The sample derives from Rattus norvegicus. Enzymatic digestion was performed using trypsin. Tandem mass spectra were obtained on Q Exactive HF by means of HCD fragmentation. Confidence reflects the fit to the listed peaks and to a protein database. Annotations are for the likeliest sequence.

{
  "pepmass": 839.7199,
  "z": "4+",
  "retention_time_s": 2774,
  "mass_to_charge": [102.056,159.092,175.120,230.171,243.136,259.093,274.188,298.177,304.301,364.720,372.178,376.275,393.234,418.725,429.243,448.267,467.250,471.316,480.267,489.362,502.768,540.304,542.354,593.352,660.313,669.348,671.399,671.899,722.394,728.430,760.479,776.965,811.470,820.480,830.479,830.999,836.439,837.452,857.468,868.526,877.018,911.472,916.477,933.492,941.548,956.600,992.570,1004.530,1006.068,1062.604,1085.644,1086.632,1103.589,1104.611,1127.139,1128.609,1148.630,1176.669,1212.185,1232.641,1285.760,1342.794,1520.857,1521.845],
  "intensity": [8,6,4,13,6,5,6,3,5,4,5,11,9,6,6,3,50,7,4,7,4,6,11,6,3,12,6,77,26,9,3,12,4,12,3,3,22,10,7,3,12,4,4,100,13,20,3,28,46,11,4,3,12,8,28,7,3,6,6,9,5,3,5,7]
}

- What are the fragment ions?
  175.12 y1 +R, 274.19 y2 +V, 836.44 y7, 418.73 y7(2+), 933.49 y8 +P, 467.25 y8(2+), 1004.53 y9 +A, 502.77 y9(2+), 1103.59 y10 +V, 1232.64 y11 +E, 471.32 b3 +(+229.16)-AAV, 542.35 b4 +A, 728.43 b5 +W, 857.47 b6 +E, 1342.79 b9 +AGK(+229.16), 671.90 b9(2+), 776.97 b11(2+) +PL, 820.48 b12(2+) +S, 877.02 b13(2+) +I, 941.55 b14(2+) +E, 1006.07 b15(2+) +E, 1062.60 b16(2+) +I, 1127.14 b17(2+) +E, 1176.67 b18(2+) +V, 1212.19 b19(2+) +A, 811.47 b12-H2O(2+), 243.14 int IE, 259.09 int EE, 298.18 int PLS, 372.18 int IEE, 540.30 int PLSIE, 660.31 int PPQAHE, 669.35 int PLSIEE, 102.06 E immonium, 159.09 W immonium, 230.17 intact tag

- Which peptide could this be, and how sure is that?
  1. (+229.16)-AAVAWEAGK(+229.16)PLSIEEIEVAPPQAHEVR 0.99
Likely also present: (+229.16)-YSLEPVAAELK(+229.16) (2+), giving 376.28 y1, 480.27 b2, 489.36 y2, 593.35 b3, 722.39 b4, 760.48 y5, 956.60 y7, 1085.64 y8, 1285.76 y10